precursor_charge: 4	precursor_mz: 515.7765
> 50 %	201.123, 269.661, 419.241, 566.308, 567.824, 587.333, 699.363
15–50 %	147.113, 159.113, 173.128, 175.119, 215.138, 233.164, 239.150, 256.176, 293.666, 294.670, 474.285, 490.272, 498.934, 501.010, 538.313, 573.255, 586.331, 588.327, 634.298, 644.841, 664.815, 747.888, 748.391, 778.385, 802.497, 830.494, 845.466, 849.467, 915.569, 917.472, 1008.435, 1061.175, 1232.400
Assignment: VRYFPDDDHLSLKDLVK
How sure: 0.99
Chemical formula: C94H146N24O28; Theoretical neutral mass: 2059.0738 Da; Backbone bonds with an ion: 10 of 16; From protein: CWF19-like protein 2 (Cwf19l2, Q8BG79); Location: 581-597; Protein's organism: Mus musculus; Order not shown by the fragments: V1-R2, S11-K13, D14-V16
Assigned peaks: b4 566.308, b3 419.241, y12^2+ 699.363, a4 538.313, b2 256.176, y13^2+ isotope 748.391, b2-NH3 239.150, y7 802.497, y1 147.113, b9^2+ 573.255, y13^2+ 747.888, b6 778.385, y4 474.285, y8 915.569, y13^3+ 498.934, b8 1008.435

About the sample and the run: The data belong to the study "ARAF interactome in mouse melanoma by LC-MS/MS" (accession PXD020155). The material is from Mus musculus. The digest was prepared with trypsin. The peptide ions were fragmented by HCD; the mass spectrometer was Q Exactive HF-X.